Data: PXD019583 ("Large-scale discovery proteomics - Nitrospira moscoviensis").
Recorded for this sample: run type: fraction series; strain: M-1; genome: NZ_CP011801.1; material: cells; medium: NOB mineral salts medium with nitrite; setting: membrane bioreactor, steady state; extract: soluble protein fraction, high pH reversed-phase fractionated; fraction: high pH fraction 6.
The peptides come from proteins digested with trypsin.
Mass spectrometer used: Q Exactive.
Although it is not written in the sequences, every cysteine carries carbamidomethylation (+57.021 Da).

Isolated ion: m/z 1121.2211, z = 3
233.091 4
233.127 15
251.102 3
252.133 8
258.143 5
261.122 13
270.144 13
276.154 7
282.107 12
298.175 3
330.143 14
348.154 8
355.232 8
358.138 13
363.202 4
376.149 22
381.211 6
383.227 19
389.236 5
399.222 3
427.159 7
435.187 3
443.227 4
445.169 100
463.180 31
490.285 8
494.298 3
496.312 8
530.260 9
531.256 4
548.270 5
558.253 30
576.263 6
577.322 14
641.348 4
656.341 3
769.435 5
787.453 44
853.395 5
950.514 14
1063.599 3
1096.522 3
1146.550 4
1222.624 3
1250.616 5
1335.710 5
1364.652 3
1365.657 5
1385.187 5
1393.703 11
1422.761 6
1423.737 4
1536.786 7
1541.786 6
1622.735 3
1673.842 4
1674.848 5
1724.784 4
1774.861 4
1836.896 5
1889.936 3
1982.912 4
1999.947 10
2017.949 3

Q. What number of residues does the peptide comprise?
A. Residue count: 31.

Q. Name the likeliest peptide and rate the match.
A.
#1 DPYSIPTALICLENTHNSGGGTIYPLSTIEK (confidence 0.99)

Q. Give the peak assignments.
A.
b4-H2O: 445.169
y7: 787.453
b4: 463.180
b5-H2O: 558.253
b3: 376.149
internal IPTA: 383.227
internal PY-CO: 233.127
y8: 950.514
y5: 577.322
internal PY: 261.122
b3-H2O: 358.138
internal PTA: 270.144
y26(2+): 1393.703
y19-H2O: 1999.947
internal PTALI: 496.312
internal PTA-H2O: 252.133
y4: 490.285
a3: 348.154
y2: 276.154
y15: 1536.786
b5: 576.263
y3: 389.236
y2-H2O: 258.143
y13: 1335.710
y7-H2O: 769.435
y16 iso1: 1674.848
a5: 548.270
y26-NH3(2+): 1385.187
y23-NH3(2+): 1250.616
y16: 1673.842
internal YS-H2O: 233.091
internal PLSTIE: 641.348
internal SIP: 298.175
internal PTALIC: 656.341
internal YS: 251.102
y9: 1063.599
internal SIPT: 399.222
a4: 435.187